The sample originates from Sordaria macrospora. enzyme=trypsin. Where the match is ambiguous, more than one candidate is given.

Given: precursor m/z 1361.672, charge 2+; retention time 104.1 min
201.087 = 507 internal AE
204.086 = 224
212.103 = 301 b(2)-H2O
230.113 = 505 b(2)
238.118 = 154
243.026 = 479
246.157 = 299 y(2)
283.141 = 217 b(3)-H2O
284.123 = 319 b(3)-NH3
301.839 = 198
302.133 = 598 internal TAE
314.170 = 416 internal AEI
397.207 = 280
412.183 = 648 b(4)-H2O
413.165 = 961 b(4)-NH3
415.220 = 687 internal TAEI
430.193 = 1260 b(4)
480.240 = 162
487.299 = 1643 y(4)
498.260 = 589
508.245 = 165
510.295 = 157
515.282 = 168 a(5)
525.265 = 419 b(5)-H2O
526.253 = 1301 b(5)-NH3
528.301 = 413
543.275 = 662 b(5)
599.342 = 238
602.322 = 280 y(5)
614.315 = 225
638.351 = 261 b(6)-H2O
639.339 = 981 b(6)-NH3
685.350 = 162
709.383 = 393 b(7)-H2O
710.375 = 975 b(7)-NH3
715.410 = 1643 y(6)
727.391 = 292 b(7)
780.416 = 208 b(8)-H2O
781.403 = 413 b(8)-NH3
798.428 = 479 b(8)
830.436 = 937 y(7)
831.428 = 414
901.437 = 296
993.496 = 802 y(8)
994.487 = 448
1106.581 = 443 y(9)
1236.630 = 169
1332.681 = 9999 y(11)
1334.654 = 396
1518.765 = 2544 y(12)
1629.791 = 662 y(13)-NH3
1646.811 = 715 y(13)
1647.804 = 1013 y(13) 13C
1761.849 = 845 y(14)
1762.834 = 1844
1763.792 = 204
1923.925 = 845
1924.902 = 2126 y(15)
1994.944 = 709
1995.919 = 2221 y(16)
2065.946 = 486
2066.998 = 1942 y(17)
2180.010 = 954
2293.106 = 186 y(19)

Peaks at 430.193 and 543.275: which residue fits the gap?
A difference of 113.082 is observed; it matches leucine or isoleucine (L/I), residue mass 113.084.

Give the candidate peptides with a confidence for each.
QTAEILAAYDQWPELYDLDQLAR
Estimated confidence: 0.99

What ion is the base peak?
m/z 1332.681 is assigned as y(11), that is, the last 11 residues (PELYDLDQLAR), charge 1+.

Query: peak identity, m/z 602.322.
The ion y(5) accounts for m/z 602.322: the last 5 residues (DQLAR), charge 1+.

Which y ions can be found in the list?
y2, y4, y5, y6, y7, y8, y9, y11, y12, y13, y14, y15, y16, y17 and y19.

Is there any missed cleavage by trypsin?
No, none.